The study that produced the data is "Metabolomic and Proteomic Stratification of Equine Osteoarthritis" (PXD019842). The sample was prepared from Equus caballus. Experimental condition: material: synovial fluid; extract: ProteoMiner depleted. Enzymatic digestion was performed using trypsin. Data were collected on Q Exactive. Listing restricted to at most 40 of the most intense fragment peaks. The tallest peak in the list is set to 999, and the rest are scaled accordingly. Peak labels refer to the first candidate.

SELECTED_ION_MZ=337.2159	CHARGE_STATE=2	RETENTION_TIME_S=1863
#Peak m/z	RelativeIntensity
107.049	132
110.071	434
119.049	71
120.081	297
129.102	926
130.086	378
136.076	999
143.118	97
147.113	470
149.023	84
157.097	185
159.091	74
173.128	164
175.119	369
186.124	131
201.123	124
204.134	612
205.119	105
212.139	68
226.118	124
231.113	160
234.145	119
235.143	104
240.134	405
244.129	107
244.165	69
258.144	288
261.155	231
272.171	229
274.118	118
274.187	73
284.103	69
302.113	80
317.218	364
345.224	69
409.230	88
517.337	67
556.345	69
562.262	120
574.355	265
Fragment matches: y1 (147.113) | y2 (204.134) | y3 (317.218) | y5 (517.337) | y6 (574.355) | b2 (157.097) | b3 (244.129) | y1-NH3 (130.086) | y2-H2O (186.124) | y6-H2O (556.345) | b3-H2O (226.118) | a2 (129.102) | int GSI-H2O (240.134) | int GSI (258.144)
ID: VGSIIGK - confident, 99%
Modified residues: none
Precursor mass error: +0.3 ppm
Intensity explained: 49%
Bonds covered: 6 of 6
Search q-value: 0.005
Observed mass: 672.417 Da